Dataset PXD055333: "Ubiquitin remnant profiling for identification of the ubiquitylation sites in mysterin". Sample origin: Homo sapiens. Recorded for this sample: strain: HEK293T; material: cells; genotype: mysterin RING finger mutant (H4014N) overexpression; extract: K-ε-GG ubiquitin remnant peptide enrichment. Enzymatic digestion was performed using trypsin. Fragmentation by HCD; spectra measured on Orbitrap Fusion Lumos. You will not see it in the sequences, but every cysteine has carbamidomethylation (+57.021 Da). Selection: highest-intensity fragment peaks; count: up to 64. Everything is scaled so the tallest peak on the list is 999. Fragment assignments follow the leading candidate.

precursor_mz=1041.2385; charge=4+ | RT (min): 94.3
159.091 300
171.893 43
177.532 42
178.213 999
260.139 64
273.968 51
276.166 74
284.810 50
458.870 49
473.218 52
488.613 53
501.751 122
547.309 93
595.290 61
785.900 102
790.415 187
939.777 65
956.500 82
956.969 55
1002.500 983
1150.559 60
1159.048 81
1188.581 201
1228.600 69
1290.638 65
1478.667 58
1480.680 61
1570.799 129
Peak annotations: 276.166: y2; 547.309: y5; 790.415: y7; 1002.500: y9; 501.751: y9^2; 1188.581: y10; 1570.799: b14; 785.900: b14^2; 956.500: b17^2; 1478.667: b26-H2O^2; 159.091: Imm-W
Peptide call: AVGVMK(+114.04)SGHVFTIEPMICEGGWQDETWPDGWTAVTR
How sure: uncertain
Other possibilities: nothing close
Neutral mass: 4160.925 Da